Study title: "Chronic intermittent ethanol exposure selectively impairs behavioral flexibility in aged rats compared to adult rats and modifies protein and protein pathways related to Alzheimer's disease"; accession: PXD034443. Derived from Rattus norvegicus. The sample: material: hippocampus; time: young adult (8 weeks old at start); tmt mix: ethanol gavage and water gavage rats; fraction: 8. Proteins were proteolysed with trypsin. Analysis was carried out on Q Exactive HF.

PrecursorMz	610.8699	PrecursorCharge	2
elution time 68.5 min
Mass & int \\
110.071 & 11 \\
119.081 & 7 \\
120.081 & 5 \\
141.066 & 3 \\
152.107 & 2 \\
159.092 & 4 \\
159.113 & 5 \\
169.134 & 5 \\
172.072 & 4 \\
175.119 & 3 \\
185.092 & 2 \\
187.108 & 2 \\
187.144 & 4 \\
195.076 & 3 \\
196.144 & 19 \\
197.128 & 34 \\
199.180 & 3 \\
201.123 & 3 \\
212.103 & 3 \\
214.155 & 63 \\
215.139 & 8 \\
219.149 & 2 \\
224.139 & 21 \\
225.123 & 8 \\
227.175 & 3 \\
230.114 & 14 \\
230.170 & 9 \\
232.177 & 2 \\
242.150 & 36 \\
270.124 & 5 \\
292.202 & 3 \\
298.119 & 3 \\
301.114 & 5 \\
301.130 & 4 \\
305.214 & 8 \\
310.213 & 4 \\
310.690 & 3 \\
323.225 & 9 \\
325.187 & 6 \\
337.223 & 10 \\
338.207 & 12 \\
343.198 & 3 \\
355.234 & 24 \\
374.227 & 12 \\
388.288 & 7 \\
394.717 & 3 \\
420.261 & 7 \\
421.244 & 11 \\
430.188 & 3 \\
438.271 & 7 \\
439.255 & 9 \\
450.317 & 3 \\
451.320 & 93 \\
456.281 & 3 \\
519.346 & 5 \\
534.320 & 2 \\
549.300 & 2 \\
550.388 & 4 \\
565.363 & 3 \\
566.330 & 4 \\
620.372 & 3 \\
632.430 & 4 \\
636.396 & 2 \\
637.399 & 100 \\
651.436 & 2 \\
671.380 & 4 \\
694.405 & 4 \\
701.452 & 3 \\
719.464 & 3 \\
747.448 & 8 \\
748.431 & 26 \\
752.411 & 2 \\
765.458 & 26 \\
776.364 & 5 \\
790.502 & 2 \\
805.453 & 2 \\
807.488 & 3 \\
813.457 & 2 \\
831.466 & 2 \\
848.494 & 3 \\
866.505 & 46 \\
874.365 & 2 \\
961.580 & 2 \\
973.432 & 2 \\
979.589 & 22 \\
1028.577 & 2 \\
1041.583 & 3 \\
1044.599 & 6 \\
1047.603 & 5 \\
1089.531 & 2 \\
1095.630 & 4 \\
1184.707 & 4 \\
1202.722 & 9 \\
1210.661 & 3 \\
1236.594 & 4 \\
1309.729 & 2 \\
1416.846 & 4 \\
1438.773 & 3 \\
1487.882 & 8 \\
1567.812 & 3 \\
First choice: QLLTQWK(tmtpro)
Confidence: 99%
Other contenders: none
Mods: a TMTpro tag on K7
Calculated mass: 1219.7249 Da
Share of listed intensity explained: 68%
Bonds covered: 5 of 6
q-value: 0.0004
Precursor neutral mass: 1219.725 Da
Order taken from the database: Q1-L2
Fragment assignments: 159.092 is immonium W, 187.144 is LT-CO internal, 197.128 is LT-H2O internal, 199.180 is LL-CO internal, 212.103 is TQ-H2O internal, 214.155 is a2, 215.139 is LT internal, 224.139 is b2-H2O, 225.123 is b2-NH3, 227.175 is LL internal, 230.114 is TQ internal, 242.150 is b2, 305.214 is whole tag, 325.187 is LTQ-H2O internal, 337.223 is b3-H2O, 338.207 is b3-NH3, 343.198 is LTQ internal, 355.234 is b3, 438.271 is b4-H2O, 439.255 is b4-NH3, 451.320 is y1, 456.281 is b4, 566.330 is b5-H2O, 620.372 is y2-NH3, 637.399 is y2, 747.448 is y3-H2O, 748.431 is y3-NH3, 752.411 is b6-H2O, 765.458 is y3, 848.494 is y4-H2O, 866.505 is y4, 961.580 is y5-H2O, 979.589 is y5